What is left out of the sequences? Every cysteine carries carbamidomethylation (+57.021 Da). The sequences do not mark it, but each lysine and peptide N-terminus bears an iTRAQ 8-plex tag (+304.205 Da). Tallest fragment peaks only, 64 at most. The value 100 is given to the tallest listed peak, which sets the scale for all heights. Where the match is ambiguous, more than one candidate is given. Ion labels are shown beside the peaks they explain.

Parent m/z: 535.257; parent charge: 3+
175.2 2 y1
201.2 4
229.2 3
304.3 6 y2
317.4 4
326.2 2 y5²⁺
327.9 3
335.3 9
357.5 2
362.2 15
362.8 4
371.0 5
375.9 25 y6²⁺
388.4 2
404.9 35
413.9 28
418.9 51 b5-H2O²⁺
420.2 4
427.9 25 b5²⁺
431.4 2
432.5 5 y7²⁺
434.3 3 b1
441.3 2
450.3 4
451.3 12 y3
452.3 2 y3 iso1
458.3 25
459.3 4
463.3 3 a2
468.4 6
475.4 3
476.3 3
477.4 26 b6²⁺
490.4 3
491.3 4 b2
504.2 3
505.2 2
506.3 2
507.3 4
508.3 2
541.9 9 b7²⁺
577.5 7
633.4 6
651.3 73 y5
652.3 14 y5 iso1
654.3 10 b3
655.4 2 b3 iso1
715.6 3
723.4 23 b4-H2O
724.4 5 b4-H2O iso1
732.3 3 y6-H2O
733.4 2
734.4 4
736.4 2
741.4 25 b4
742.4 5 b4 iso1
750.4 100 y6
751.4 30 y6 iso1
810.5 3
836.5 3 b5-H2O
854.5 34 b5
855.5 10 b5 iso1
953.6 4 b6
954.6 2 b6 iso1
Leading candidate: EGM(diox)SIVEAM(ox)ER
Reliability: 90%
Modified residues: dioxidation on M3 and oxidation on M9
Formula: C57[13C]7H110N17[15N]O25S2
Monoisotopic mass: 1602.7536 Da
Share of listed intensity explained: 71%
Precursor neutral mass: 1602.749 Da
Order not fixed by the main ion series: none

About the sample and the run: The sample under study is from Rattus rattus. The sample: material: INS-1E insulinoma cells; strain: INS-1E. Proteins were proteolysed with trypsin. These are CID spectra acquired on LTQ Orbitrap Velos. The fragment scans are low resolution (about ±0.5 m/z).